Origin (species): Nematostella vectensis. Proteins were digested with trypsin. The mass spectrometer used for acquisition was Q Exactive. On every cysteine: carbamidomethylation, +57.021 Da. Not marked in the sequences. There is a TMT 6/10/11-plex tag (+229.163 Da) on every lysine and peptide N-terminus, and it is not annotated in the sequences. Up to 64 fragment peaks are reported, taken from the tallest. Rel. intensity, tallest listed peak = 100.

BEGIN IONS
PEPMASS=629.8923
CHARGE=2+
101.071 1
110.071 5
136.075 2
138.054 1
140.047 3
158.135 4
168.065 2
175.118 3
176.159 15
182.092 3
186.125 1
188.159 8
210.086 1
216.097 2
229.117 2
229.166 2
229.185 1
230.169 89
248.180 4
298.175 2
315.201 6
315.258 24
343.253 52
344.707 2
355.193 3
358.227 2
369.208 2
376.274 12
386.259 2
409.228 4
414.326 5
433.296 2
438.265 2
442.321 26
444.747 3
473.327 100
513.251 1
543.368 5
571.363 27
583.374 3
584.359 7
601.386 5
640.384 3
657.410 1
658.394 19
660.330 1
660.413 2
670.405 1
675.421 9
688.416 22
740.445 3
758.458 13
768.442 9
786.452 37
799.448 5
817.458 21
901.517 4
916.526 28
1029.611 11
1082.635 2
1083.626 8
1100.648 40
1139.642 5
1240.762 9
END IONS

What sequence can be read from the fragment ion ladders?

The 2+ precursor at m/z 629.8923 corresponds to a neutral mass of 1257.770 Da.

Reading the y ions from the C-terminus, with water plus a proton (19.018) as the start:
y1 376.274: +357.256 = K(+229.16)
y2 473.327: +97.053 = P
y3 601.386: +128.059 = Q
y4 688.416: +87.030 = S
y5 817.458: +129.042 = E
y6 916.526: +99.068 = V
Delta mass, final y ion to intact peptide (MH+): 342.25 = L/I with the terminal +229.16

From the N-terminus, the b series, with one proton (1.007) as its origin:
b1 343.253: +342.246 = L/I with the terminal +229.16
b2 442.321: +99.068 = V
b3 571.363: +129.042 = E
b4 658.394: +87.031 = S
b5 786.452: +128.058 = Q
The whole peptide (MH+ - H2O) lies 454.31 above the last b ion, matching a gap, perhaps K(+229.16) + P

The peptide that matches is LVESQPK, with a calculated mass of 1257.770 Da. The masses do not tell L from I, so that choice is not read from the ladders.

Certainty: very high, 99%
Peaks accounted for:
ion	m/z
immonium Q	101.071
internal SQ	216.097
internal VE	229.117
whole tag	230.169
a1	315.258
b1	343.253
y1	376.274
y5^2	409.228
a2	414.326
b2	442.321
y2	473.327
a3	543.368
b3	571.363
y3-H2O	583.374
y3-NH3	584.359
y3	601.386
b4-H2O	640.384
b4	658.394
y4-H2O	670.405
y4	688.416
a5	758.458
b5-H2O	768.442
b5	786.452
y5-H2O	799.448
y5	817.458
y6	916.526